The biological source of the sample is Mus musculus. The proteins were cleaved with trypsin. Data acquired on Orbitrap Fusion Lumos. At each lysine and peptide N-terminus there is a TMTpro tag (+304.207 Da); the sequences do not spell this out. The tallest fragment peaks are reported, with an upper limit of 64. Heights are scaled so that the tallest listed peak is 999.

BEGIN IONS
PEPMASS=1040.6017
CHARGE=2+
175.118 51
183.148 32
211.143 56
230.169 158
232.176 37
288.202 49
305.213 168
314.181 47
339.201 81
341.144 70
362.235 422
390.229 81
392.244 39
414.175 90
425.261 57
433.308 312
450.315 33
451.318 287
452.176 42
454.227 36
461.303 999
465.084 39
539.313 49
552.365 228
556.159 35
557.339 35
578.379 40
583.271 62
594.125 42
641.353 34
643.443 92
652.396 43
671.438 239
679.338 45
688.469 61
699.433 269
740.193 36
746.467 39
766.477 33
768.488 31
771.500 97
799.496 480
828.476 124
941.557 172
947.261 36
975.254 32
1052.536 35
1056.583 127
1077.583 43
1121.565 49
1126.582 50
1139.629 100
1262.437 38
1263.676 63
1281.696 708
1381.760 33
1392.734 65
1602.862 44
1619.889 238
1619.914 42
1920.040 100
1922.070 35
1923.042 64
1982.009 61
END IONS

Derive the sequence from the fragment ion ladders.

Precursor neutral mass is 2079.189 Da (m/z 1040.6017, charge state 2+).

In the y series, reading runs from the C-terminus and begins at water plus a proton (19.018):
y1 451.318: +432.300 = K(+304.21)
y2 552.365: +101.047 = T
y3 699.433: +147.068 = F
y4 828.476: +129.043 = E
y5 941.557: +113.081 = L/I
y6 1056.583: +115.026 = D
y8 1281.696: +225.113 = a gap that fits P + Q (order open)
y(n) 1619.889: +338.193 = residues left unassigned
Step from the final y ion to the whole peptide (MH+): 460.31 = a gap that fits R, or G + V, after taking off the terminal +304.21 (order open)

For the b series, read from the N-terminus and start from a proton (1.007):
b1 362.235: +361.228 = G with the terminal +304.21
b2 461.303: +99.068 = V
b4 671.438: +210.135 = a gap that fits L/I + P (order open)
b5 799.496: +128.058 = Q
b(n) 1139.629: +340.133 = residues left unassigned
b(n) 1381.760: +242.131 = a gap that fits E + L/I (order open)
Subtracting water and the last b ion from MH+: 680.43 = residues left unassigned

Result: GV[210.135 Da]Q[225.113 Da]DLEFTK, incomplete where a mass is shown. L is written for L/I.

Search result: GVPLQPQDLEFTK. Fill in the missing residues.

PL accounts for the 210.135 gap (calc. 210.137).
PQ accounts for the 225.113 gap (calc. 225.111).
The whole peptide comes to 2079.186 Da, against 2079.189 measured.

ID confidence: firm, 99%
Peak annotations: internal-PL-CO 183.15, internal-PL 211.14, whole tag 305.21, internal-PLQ 339.20, internal-PQD 341.14, b1 362.24, a2 433.31, y1 451.32, internal-PQDL 454.23, b2 461.30, y2 552.37, internal-PQDLE 583.27, y8^2+ 641.35, a4 643.44, b4 671.44, internal-PLQPQD 679.34, y3 699.43, a5 771.50, b5 799.50, y4 828.48, y5 941.56, y6 1056.58, b8 1139.63, y8-H2O 1263.68, y8 1281.70, b10 1381.76, y9-NH3 1392.73, y11-NH3 1602.86, y11 1619.89